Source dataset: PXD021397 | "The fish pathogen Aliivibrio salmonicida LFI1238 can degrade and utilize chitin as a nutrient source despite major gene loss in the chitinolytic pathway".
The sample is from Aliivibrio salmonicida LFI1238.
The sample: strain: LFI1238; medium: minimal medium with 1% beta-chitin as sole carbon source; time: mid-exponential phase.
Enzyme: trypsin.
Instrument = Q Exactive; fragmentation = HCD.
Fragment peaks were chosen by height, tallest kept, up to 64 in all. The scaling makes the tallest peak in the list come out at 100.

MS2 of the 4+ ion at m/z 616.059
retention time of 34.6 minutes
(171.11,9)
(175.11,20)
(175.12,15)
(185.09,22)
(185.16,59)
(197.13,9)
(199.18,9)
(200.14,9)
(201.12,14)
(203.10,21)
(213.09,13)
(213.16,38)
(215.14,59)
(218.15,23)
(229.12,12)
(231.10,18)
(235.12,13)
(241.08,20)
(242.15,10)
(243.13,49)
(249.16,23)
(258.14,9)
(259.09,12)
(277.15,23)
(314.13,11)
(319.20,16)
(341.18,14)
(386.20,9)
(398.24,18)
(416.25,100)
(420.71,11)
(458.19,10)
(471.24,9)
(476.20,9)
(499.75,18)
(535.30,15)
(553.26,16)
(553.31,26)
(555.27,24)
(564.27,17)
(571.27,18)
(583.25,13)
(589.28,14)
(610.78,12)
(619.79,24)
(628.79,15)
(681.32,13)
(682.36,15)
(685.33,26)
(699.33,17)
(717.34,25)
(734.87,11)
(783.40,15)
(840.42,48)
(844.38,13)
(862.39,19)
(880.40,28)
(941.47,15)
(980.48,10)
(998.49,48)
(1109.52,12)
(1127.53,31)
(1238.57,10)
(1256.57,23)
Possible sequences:
- TTESGLQYLVLEEGTGTEHPTAK: 99%
Mods: none | Formula: C106H169N27O40 | Calculated monoisotopic mass: 2460.2020 Da | Intensity explained: 89% | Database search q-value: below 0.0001 | Protein: Peptidyl-prolyl cis-trans isomerase (fkpA, B6ERX2) | Precursor neutral mass: 2460.207 Da | Residues whose order the peaks leave open: E3-G5, A22-K23
Annotation:
- 171.11: int. GL
- 175.11: a2
- 185.09: b2-H2O
- 185.16: int. LV-CO
- 200.14: y2-H2O
- 201.12: y2-NH3
- 203.10: b2
- 213.09: int. TE-H2O
- 213.16: int. LV
- 215.14: int. LE-CO
- 218.15: y2
- 231.10: int. TE
- 235.12: int. HP
- 241.08: int. EE-H2O
- 242.15: int. LQ
- 243.13: int. LE
- 258.14: int. SGL
- 259.09: int. EE
- 277.15: y5++
- 314.13: b3-H2O
- 319.20: y3
- 386.20: int. SGLQ
- 398.24: y4-H2O
- 416.25: y4
- 420.71: y8++
- 458.19: b5-H2O
- 471.24: y9++
- 476.20: b5
- 499.75: y10++
- 535.30: y5-H2O
- 553.31: y5
- 555.27: y11-H2O++
- 564.27: y11++
- 571.27: b6-H2O
- 589.28: b6
- 619.79: y12-H2O++
- 628.79: y12++
- 682.36: y6
- 685.33: y13++
- 699.33: b7-H2O
- 717.34: b7
- 734.87: y14++
- 783.40: y7
- 840.42: y8
- 862.39: b8-H2O
- 880.40: b8
- 941.47: y9
- 980.48: y10-H2O
- 998.49: y10
- 1109.52: y11-H2O
- 1127.53: y11
- 1238.57: y12-H2O
- 1256.57: y12